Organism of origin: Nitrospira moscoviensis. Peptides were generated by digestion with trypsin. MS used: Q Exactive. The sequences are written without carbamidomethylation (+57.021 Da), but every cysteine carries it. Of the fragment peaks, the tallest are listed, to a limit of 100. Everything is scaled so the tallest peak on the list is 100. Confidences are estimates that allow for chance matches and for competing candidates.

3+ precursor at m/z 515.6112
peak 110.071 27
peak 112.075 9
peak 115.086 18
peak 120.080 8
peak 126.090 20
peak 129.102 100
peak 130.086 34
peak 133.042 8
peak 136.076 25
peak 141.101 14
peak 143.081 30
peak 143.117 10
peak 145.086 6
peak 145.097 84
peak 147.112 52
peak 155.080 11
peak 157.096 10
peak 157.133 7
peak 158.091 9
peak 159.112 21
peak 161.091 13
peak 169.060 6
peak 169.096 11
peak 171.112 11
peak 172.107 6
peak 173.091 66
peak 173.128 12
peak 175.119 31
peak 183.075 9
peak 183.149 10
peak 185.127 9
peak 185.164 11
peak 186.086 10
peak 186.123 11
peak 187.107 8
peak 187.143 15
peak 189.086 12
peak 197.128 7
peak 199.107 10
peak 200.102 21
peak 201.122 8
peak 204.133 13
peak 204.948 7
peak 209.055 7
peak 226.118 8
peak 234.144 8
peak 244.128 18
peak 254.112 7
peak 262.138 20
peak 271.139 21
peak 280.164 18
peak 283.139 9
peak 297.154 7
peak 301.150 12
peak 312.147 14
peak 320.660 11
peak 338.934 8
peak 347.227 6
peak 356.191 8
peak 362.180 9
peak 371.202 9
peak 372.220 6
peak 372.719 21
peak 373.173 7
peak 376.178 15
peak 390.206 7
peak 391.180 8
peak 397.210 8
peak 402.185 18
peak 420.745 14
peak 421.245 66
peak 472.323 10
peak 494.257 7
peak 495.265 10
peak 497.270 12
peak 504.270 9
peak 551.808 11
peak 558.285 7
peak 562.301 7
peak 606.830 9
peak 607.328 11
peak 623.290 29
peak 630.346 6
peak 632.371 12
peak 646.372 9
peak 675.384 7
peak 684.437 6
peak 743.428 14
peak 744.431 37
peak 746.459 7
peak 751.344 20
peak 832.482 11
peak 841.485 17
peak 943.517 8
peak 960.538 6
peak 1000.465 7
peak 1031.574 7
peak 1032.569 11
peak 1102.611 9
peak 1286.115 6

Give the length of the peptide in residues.
It contains 15 residues.

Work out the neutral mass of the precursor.
Computed: 1543.812 Da. Method: (m/z − 1.00728) × 3.

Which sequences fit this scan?
1. TAAAQAAQSLKIEDK: 0.99

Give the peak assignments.
y1-H2O+ at 129.102, y1-NH3+ at 130.086, a2+ at 145.097, y1+ at 147.112, b2-H2O+ at 155.080, b2+ at 173.091, b3-H2O+ at 226.118, b3+ at 244.128, y2+ at 262.138, internal AAQ at 271.139, b4-H2O+ at 297.154, y3-H2O+ at 373.173, y3+ at 391.180, y4+ at 504.270, y10++ at 551.808, y11-H2O++ at 606.830, y11-NH3++ at 607.328, y5+ at 632.371, y7+ at 832.482, y8-NH3+ at 943.517, y8+ at 960.538, y9+ at 1031.574, y10+ at 1102.611

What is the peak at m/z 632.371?
It is y5+ at m/z 632.371: the last 5 residues (KIEDK), charge 1+.